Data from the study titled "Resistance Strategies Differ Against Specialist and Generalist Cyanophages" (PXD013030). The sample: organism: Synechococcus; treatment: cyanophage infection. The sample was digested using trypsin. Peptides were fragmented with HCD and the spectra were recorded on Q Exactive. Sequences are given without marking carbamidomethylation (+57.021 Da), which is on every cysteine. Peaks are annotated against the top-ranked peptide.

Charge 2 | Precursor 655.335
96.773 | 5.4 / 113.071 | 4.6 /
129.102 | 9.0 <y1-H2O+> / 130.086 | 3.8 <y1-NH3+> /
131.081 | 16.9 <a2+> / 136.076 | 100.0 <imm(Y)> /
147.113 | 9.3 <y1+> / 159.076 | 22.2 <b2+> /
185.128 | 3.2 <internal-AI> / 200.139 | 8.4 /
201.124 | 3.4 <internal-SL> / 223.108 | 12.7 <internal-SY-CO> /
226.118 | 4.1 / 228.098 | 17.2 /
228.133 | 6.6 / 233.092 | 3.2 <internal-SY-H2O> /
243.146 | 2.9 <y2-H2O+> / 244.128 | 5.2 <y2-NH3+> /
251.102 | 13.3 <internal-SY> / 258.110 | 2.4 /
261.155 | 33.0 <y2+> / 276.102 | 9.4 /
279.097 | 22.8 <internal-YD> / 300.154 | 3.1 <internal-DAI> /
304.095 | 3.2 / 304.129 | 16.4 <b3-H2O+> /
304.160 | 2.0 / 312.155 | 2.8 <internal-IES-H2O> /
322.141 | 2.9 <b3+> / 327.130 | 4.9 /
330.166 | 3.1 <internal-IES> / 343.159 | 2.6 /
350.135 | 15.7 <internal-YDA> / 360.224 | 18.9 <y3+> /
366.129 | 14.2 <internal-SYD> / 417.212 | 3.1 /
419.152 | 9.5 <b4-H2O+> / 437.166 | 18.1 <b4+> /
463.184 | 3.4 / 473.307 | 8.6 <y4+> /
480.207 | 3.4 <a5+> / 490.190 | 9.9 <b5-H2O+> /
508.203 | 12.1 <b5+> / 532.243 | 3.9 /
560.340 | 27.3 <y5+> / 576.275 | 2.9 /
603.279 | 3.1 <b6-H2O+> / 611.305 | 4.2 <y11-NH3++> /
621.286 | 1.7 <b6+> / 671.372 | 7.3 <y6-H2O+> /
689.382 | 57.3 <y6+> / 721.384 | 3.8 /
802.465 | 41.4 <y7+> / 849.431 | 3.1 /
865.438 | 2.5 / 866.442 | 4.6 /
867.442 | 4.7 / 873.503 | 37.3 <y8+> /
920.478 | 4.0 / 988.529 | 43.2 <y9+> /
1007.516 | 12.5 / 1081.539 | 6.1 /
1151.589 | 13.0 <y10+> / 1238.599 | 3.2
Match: ASYDAIESLVNK, probability 99%
Explained intensity: 83% | Backbone bonds with an ion: 10 of 11 | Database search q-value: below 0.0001